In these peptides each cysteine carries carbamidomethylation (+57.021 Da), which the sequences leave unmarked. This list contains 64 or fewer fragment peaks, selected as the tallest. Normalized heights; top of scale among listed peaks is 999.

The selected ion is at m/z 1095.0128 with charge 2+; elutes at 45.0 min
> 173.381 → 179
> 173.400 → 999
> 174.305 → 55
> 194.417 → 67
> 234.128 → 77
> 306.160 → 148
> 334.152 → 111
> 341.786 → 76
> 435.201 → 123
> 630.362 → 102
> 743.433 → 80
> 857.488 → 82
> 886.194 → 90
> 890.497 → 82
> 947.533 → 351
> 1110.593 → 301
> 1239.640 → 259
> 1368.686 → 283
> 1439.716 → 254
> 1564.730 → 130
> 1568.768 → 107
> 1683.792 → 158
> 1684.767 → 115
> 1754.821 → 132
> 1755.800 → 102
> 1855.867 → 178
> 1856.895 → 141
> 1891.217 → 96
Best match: WFTADEAQ(+0.98)EYGFIDQVIR
Confidence: firm
Mods: deamidation on Q8; Mass error: -0.1 ppm; Share of listed intensity explained: 55%; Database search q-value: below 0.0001; Organism: Ferrimicrobium acidiphilum; Neutral mass: 2188.011 Da
Peak assignments: 306.160: a2 | 334.152: b2 | 435.201: b3 | 630.362: y5 | 743.433: y6 | 890.497: y7 | 947.533: y8 | 1110.593: y9 | 1239.640: y10 | 1368.686: y11 | 1439.716: y12 | 1568.768: y13 | 1683.792: y14 | 1754.821: y15 | 1855.867: y16

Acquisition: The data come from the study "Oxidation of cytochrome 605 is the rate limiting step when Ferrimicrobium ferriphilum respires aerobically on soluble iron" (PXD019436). The biological material was derived from Ferrimicrobium acidiphilum DSM 19497. Proteins were proteolysed with trypsin. Instrument: Orbitrap Fusion, HCD.